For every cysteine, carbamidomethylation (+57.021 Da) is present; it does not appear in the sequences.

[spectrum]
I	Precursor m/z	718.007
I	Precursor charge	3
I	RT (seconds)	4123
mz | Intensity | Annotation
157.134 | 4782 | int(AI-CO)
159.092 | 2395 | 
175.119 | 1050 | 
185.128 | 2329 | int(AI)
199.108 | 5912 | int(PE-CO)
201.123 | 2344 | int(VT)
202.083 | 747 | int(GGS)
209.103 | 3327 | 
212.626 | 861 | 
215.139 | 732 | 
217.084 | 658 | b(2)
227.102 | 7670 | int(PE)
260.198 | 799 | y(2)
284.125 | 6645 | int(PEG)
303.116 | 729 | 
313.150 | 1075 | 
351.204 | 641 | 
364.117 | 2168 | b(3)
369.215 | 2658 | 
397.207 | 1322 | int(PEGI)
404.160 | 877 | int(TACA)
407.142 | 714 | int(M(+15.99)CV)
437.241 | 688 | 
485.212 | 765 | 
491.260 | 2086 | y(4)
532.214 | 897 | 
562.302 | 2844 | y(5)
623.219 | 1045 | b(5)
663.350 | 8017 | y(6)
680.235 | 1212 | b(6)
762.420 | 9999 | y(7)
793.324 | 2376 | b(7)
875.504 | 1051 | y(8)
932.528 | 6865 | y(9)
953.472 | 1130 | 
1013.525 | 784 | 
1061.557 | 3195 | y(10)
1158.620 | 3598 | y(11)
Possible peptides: {"TDM(+15.99)CVGIGGSPEGIVTACAIK": 0.99}
PTMs: oxidation on M3; Chemical formula: C88H150N24O32S3; Calculated mass: 2151.0010 Da; Explained intensity: 82%; Cleavages seen: 14 of 20; From protein: Fructose-1,6-bisphosphatase (glpX, A0A147ETJ3); Observed mass: 2150.999 Da; Order not shown by the fragments: T1-D2, C4-V5, G8-S10, C18-A19, I20-K21

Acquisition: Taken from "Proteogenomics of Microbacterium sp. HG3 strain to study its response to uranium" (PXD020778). Sample from Microbacterium sp. Recorded for this sample: strain: HG3. Digested with trypsin. MS instrument: Q Exactive HF.